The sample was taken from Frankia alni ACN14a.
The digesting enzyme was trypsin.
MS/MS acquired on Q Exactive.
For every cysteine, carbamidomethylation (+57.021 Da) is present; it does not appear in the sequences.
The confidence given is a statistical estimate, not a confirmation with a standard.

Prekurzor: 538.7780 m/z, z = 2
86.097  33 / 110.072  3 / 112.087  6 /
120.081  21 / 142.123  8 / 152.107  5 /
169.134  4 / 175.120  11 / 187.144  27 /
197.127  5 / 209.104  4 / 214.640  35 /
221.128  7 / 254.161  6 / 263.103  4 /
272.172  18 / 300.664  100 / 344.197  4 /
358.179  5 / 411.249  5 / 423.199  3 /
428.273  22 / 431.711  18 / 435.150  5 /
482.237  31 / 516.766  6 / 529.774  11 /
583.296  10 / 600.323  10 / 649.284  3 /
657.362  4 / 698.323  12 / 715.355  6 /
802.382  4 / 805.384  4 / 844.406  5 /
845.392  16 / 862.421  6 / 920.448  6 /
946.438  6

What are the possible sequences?
LTFDGDRPR
How sure: very strong
Alternatives: -

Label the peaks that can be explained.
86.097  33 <immonium L/I> / 110.072  3 <unknown> / 112.087  6 <immonium R-NH3> /
120.081  21 <immonium F> / 142.123  8 <unknown> / 152.107  5 <unknown> /
169.134  4 <unknown> / 175.120  11 <y1> / 187.144  27 <a2> /
197.127  5 <b2-H2O> / 209.104  4 <unknown> / 214.640  35 <unknown> /
221.128  7 <unknown> / 254.161  6 <y2-H2O> / 263.103  4 <internal-FD> /
272.172  18 <y2> / 300.664  100 <y5++> / 344.197  4 <b3-H2O> /
358.179  5 <y6++> / 411.249  5 <y3-NH3> / 423.199  3 <y7-NH3++> /
428.273  22 <y3> / 431.711  18 <y7++> / 435.150  5 <internal-FDGD> /
482.237  31 <y8++> / 516.766  6 <unknown> / 529.774  11 <p-H2O++> /
583.296  10 <y5-NH3> / 600.323  10 <y5> / 649.284  3 <b6> /
657.362  4 <unknown> / 698.323  12 <y6-NH3> / 715.355  6 <y6> /
802.382  4 <unknown> / 805.384  4 <b7> / 844.406  5 <y7-H2O> /
845.392  16 <y7-NH3> / 862.421  6 <y7> / 920.448  6 <unknown> /
946.438  6 <y8-NH3>